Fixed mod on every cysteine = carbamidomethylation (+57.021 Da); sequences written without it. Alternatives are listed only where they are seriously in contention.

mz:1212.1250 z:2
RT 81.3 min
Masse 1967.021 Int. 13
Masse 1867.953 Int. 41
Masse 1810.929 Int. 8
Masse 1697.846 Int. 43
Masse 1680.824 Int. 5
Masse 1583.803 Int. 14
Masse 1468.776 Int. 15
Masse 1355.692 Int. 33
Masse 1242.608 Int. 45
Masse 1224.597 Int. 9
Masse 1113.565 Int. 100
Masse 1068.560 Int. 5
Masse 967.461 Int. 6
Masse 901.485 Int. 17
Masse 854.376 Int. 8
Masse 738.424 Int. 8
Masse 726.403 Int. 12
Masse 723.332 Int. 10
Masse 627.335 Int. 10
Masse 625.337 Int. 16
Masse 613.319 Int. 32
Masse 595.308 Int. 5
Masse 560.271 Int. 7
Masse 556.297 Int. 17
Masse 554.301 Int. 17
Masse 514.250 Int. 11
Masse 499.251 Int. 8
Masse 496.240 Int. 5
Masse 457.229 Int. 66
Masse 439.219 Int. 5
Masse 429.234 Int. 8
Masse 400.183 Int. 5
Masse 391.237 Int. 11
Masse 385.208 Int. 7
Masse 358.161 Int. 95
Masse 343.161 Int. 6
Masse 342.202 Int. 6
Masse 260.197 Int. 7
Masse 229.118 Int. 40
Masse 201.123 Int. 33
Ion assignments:
ion	m/z
y2 +LK	260.20
y3 +M	391.24
y4 +Y	554.30
y5 +A	625.34
y6 +L	738.42
y7 +Y	901.49
y9 +PD	1113.57
y10 +E	1242.61
y11 +L	1355.69
y12 +L	1468.78
y13 +D	1583.80
y14 +N	1697.85
y15 +I	1810.93
y16 +G	1867.95
y17 +V	1967.02
b2 +DI	229.12
b3 +E	358.16
b4 +V	457.23
b5 +V	556.30
b6 +G	613.32
b7 +I	726.40
b10 +NDL	1068.56
y10-H2O	1224.60
y14-NH3	1680.82
b4-H2O	439.22
b6-H2O	595.31
a2	201.12
a4	429.23
int IEV	342.20
int IND	343.16
int EVVG	385.21
int GIND	400.18
int PDYLA	560.27
int PDYLAY	723.33
ID: DIEVVGINDLLEPDYLAYMLK [0.99]
Modified residues: none
Chemical formula: C111H175N23O35S
Monoisotopic mass: 2422.2342 Da
Matched intensity: 94%
Bonds covered: 17 of 20
Species: Cupriavidus necator

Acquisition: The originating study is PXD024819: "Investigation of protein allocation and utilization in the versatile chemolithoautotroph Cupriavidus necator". Derived from Cupriavidus necator H16. The sample: strain: H16 (DSM 428); genome: GCA_000009285.2; material: whole cells; setting: chemostat steady state; medium: minimal medium, ammonium limitation (fructose carbon source); dilution rate: 0.20 per hour. Peptides were generated by digestion with trypsin. Peptides were fragmented with HCD and the spectra were recorded on Q Exactive HF.